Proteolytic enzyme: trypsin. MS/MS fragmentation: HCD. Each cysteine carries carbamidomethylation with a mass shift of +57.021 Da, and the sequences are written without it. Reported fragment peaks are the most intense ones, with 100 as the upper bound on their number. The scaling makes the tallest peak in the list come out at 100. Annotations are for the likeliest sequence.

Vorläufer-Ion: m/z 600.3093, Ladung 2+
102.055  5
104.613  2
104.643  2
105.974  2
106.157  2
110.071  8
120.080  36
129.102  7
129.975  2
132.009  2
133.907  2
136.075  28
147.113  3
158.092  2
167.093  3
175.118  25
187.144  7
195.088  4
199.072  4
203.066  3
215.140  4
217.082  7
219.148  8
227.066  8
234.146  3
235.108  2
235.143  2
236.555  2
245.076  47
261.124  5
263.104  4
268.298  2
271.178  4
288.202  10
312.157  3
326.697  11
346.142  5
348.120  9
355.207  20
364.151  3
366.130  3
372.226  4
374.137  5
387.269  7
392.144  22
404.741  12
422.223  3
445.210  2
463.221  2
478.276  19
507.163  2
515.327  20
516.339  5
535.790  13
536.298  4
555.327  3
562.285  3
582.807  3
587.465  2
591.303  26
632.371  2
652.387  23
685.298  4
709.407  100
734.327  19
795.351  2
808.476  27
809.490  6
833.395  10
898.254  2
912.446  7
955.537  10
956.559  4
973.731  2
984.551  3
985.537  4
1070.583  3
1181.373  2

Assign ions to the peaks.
{"y6": 709.407, "b2": 245.076, "imm F": 120.080, "y7": 808.476, "precursor-H2O++": 591.303, "y1": 175.118, "y5": 652.387, "b3": 392.144, "y6++": 355.207, "y4": 515.327, "y8++": 478.276, "y9++": 535.790, "y7++": 404.741, "y5++": 326.697, "y8": 955.537, "y2": 288.202, "b2-H2O": 227.066, "imm H": 110.071, "y3": 387.269, "a2": 217.082, "a1": 102.055, "b3-H2O": 374.137, "y2-NH3": 271.178, "int. GH": 195.088, "b6": 685.298, "int. DF": 263.104, "a3": 364.151, "int. GH-CO": 167.093, "int. DF-CO": 235.108, "y1-NH3": 158.092}

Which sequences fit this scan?
EDFVGHQVLR - 0.99